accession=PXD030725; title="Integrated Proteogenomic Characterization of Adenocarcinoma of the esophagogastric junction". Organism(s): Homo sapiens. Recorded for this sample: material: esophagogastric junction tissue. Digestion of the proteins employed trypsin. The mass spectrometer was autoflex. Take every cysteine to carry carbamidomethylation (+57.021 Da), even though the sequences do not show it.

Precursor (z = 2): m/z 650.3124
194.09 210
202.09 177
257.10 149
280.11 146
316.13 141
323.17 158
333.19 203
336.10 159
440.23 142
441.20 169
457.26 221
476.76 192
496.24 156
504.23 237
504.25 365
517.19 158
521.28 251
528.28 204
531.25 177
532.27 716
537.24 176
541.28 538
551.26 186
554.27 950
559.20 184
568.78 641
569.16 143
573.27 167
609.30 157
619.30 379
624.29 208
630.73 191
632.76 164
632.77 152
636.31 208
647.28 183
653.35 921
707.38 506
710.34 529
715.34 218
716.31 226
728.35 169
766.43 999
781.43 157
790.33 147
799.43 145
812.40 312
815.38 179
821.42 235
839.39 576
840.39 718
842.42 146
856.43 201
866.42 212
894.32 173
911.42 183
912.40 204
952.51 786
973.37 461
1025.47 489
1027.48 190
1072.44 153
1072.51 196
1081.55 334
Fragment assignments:
m/z 440.23: y3+
m/z 476.76: y7++
m/z 528.28: internal-EWLV
m/z 532.27: y8-H2O++
m/z 541.28: y8++
m/z 554.27: y4+
m/z 647.28: b4+
m/z 653.35: y5+
m/z 728.35: b5-H2O+
m/z 766.43: y6+
m/z 952.51: y7+
m/z 1081.55: y8+
Candidate sequences:
- W[Dioxidation]EWLVNQHR | 0.90
Modified residues: dioxidation on W1; Molecular formula: C59H82N18O16; Monoisotopic mass: 1298.6156 Da; Precursor mass error: -4.1 ppm; Intensity explained: 33%; Protein match: Splicing factor 3B subunit 5 (SF3B5, Q9BWJ5); Residues: 29-37; Protein's organism: Homo sapiens; Order taken from the database: Q7-R9